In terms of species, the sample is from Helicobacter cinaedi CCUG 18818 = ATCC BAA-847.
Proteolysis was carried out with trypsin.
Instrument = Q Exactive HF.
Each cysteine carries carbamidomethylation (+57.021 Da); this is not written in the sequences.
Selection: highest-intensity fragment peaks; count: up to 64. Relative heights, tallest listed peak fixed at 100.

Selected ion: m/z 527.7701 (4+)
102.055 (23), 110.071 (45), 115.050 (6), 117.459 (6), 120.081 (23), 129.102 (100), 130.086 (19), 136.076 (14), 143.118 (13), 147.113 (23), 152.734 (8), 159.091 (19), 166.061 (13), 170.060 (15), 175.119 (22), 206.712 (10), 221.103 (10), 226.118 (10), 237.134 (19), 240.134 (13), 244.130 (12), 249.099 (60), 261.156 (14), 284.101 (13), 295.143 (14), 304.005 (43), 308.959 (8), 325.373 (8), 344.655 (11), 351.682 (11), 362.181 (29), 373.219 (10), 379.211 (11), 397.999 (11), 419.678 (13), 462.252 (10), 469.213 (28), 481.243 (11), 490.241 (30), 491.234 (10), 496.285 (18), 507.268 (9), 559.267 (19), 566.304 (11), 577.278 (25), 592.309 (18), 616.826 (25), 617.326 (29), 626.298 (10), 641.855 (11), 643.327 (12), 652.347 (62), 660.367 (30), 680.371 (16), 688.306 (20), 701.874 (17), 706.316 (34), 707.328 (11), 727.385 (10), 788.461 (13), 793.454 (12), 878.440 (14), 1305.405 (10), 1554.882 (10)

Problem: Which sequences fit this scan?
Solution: [Gln->pyro-Glu]-QHLQSEVATEKEKENLNK
Confidence: 0.99
Next best: none

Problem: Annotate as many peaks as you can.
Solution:
129.102,y1-18
652.347,y11^2
249.099,b2
110.071,immonium H
706.316,b6
490.241,b4
617.326,y5
362.181,b3
577.278,b5
616.826,y10^2
147.113,y1
102.055,immonium E
688.306,b6-18
559.267,b5-18
130.086,y1-17
701.874,y12^2
261.156,y2
244.130,y2-17
566.304,y9^2
344.655,b6-18^2
379.211,HLQ internal
221.103,a2

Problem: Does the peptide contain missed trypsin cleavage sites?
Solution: The count is 2, after K11 and K13.

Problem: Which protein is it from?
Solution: DUF262 domain-containing protein (HCBAA847_0939, A0AAI8MIL9), residues 128 to 145.